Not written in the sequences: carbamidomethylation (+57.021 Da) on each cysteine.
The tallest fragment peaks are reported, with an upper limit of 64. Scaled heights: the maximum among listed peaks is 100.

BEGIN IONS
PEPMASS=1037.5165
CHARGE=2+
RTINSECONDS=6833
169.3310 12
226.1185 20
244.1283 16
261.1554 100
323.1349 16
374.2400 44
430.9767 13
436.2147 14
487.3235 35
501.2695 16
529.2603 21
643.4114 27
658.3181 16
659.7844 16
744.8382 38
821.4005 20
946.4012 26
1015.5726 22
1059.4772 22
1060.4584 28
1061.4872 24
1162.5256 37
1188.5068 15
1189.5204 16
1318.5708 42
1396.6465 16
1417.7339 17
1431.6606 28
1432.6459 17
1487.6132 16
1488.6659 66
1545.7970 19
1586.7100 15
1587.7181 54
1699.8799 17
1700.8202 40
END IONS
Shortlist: no peptide assigned

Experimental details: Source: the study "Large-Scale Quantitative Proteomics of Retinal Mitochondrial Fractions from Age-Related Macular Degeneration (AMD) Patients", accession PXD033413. The sample was obtained from Homo sapiens. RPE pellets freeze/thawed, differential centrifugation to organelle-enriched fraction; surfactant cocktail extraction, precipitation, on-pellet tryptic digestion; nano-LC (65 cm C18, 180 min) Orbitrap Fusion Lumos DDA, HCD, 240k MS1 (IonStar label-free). Conditions of this sample: material: retinal pigment epithelium, organelle-enriched fraction; clinical group: no AMD (Minnesota Grading System stage 1). The enzyme used for digestion was trypsin. For these measurements the instrument was Orbitrap Fusion Lumos.